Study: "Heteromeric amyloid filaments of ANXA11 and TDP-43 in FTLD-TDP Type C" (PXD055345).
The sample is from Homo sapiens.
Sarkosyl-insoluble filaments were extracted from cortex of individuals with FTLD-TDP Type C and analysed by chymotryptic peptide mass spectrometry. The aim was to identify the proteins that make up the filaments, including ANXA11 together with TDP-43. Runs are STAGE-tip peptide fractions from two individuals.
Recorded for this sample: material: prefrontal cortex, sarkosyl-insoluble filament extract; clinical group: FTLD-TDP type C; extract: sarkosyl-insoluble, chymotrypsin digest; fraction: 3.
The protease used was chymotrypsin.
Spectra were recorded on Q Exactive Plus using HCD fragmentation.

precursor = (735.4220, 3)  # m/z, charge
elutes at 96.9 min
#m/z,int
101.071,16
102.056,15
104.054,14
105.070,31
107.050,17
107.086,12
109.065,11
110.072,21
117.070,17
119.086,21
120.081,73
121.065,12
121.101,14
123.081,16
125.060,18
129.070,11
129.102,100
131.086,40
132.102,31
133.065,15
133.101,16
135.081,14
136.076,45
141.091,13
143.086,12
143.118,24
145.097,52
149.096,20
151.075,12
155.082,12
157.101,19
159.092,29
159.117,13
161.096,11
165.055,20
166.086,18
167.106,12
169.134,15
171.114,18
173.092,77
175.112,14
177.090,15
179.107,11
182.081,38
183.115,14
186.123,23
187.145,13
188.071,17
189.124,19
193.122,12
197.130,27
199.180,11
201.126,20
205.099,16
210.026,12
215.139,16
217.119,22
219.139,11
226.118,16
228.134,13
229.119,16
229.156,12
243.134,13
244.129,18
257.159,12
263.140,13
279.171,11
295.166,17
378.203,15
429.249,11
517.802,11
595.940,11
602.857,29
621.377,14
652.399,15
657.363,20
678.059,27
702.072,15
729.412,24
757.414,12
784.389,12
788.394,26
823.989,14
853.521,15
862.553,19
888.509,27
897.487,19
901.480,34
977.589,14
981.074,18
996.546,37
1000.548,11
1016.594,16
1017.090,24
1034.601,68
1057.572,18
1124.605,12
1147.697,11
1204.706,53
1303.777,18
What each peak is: 102.06 is Imm-E, 104.05 is Imm-M, 136.08 is Imm-Y, 145.10 is a2, 155.08 is b2-H2O, 173.09 is b2, 182.08 is y1, 226.12 is b3-H2O, 228.13 is int. GIG, 244.13 is b3, 257.16 is int. AGK, 295.17 is y2, 429.25 is b5, 517.80 is y9^2+, 602.86 is y11^2+, 621.38 is y5, 652.40 is y12^2+, 657.36 is b7, 678.06 is y19^3+, 729.41 is parent-H2O^3+, 788.39 is b8, 823.99 is y15^2+, 862.55 is y7, 888.51 is y16^2+, 901.48 is b9, 977.59 is y8, 981.07 is y18^2+, 1000.55 is b10, 1016.59 is y19^2+, 1017.09 is y19^2+ 13C, 1034.60 is y9, 1057.57 is b11, 1147.70 is y10, 1204.71 is y11, 1303.78 is y12
Putative IDs: {"TAAGKEVMLVGIGDKIRGILY": 0.99}
Mods: none; Precursor mass error: +2.0 ppm; Intensity explained: 41%; Bonds covered: 15 of 20; Organism: Homo sapiens; Order not shown by the fragments: T1-A2, G4-K5, K15-I16, R17-I19